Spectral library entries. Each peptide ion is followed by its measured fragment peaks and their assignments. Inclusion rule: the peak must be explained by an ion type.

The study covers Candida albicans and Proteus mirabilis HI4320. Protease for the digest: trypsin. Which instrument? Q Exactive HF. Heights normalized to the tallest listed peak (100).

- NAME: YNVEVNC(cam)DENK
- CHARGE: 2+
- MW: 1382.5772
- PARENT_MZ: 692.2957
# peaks
{129.1022, 14.6} y1-H2O
{130.0863, 5.3} y1-NH3
{133.0427, 2.4} immonium C(cam)
{136.0756, 100.0} immonium Y
{147.1129, 6.2} y1
{186.1233, 11.0} internal-NV-CO
{201.1232, 6.6} internal-VE-CO
{211.1071, 2.0} internal-VE-H2O
{214.1185, 9.1} internal-NV
{229.1176, 9.9} internal-VE
{244.0914, 2.1} internal-EN
{244.1284, 3.7} y2-NH3
{250.1182, 10.6} a2
{261.0868, 17.4} b2-NH3
{261.1553, 13.1} y2
{275.0801, 7.9} internal-NC(cam)
{276.0626, 4.4} internal-C(cam)D
{278.1131, 72.6} b2
{325.1499, 4.2} internal-NVE-H2O
{343.1610, 7.3} internal-NVE
{372.1873, 9.8} y3-H2O
{373.1754, 2.0} y3-NH3
{377.1815, 8.7} b3
{390.1075, 7.7} internal-NC(cam)D
{390.1974, 7.3} y3
{405.1075, 5.4} internal-C(cam)DE
{505.2251, 8.1} y4
{519.1493, 7.0} internal-NC(cam)DE
{648.2281, 2.2} y5-NH3
{665.2554, 8.5} y5
{762.2690, 4.7} y6-NH3
{779.2976, 17.8} y6
{861.3325, 2.0} y7-NH3
{878.3665, 16.1} y7
{989.3907, 4.3} y8-H2O
{1007.4085, 11.0} y8
{1106.4728, 6.5} y9
END
ID confidence: almost certain, 99%

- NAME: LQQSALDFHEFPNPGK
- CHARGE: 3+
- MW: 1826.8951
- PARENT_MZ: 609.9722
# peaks
{120.0809, 60.9} immonium F
{129.1023, 29.1} y1-H2O
{130.0863, 19.4} y1-NH3
{147.1127, 29.1} y1
{155.0807, 5.3} internal-PG
{157.1338, 11.9} internal-AL-CO
{159.0765, 7.0} internal-SA
{185.1289, 8.9} internal-AL
{186.1238, 6.8} y2-H2O
{198.0885, 5.2} internal-QS-H2O
{204.1343, 31.2} y2
{212.1028, 14.4} internal-PN
{214.1559, 5.0} a2
{216.0986, 6.9} internal-QS
{225.1229, 16.7} b2-NH3
{239.1143, 6.7} internal-HE-CO
{242.1500, 37.1} b2
{267.1075, 6.2} internal-HE
{283.1749, 5.5} y3-H2O
{285.1353, 11.3} internal-FH
{287.1354, 7.6} internal-QSA
{301.1866, 100.0} y3
{396.1675, 6.9} internal-FHE-H2O
{398.2054, 8.9} y4-NH3
{414.1765, 15.0} internal-FHE
{495.2539, 9.6} y5-NH3
{512.2810, 24.9} y5
{529.2057, 8.0} internal-DFHE
{642.3011, 5.4} y11-NH3++
{788.3937, 10.8} y7
END
ID confidence: almost certain, 99%

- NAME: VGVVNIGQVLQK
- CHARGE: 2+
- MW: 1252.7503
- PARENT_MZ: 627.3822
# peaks
{129.1021, 51.0} a2
{130.0861, 24.1} y1-NH3
{147.1130, 23.7} y1
{157.0967, 59.3} b2
{185.1643, 19.9} internal-VL-CO
{186.0873, 41.9} internal-GQ
{200.1392, 33.3} internal-NI-CO
{213.1592, 22.9} internal-VL
{214.1183, 44.4} internal-VN
{228.1325, 34.1} internal-NI
{242.1497, 23.0} internal-LQ
{256.1653, 100.0} b3
{257.1607, 38.9} y2-H2O
{258.1443, 53.3} y2-NH3
{275.1710, 36.9} y2
{285.1562, 58.3} internal-NIG
{299.1705, 19.9} internal-IGQ
{313.1869, 8.9} internal-VVN
{327.2018, 10.7} internal-VNI
{341.2176, 8.5} internal-QVL
{384.2235, 11.7} internal-VNIG
{388.2537, 49.0} y3
{398.2382, 26.0} internal-IGQV
{413.2131, 22.6} internal-NIGQ
{452.2523, 12.0} b5-NH3
{487.3227, 28.6} y4
{615.3815, 9.0} y5
{655.3720, 10.5} y6-NH3
{672.4008, 83.1} y6
{785.4828, 28.2} y7
{882.4993, 13.5} y8-NH3
{899.5314, 36.3} y8
{998.5927, 19.0} y9
END
ID confidence: almost certain, 99%

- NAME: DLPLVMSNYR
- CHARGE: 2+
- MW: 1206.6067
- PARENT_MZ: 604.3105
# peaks
{136.0755, 23.5} immonium Y
{158.0924, 6.3} y1-NH3
{175.1186, 20.3} y1
{183.1490, 100.0} internal-LP-CO
{185.1637, 3.4} internal-LV-CO
{201.1230, 58.6} a2
{202.0816, 3.6} internal-SN
{211.1439, 74.1} internal-LP
{213.1597, 2.9} internal-LV
{229.1179, 11.1} b2
{231.1136, 4.8} internal-VM
{310.2113, 15.7} internal-PLV
{321.1558, 9.9} y2-NH3
{326.1719, 13.0} b3
{338.1801, 5.9} y2
{365.1453, 2.7} internal-SNY
{435.1939, 3.9} y3-NH3
{439.2563, 3.6} b4
{522.2350, 3.5} y4-NH3
{539.2573, 24.7} y4
{670.2970, 71.3} y5
{752.3420, 5.1} y6-NH3
{769.3651, 93.9} y6
{882.4494, 39.8} y7
{979.5012, 28.3} y8
END
ID confidence: almost certain, 99%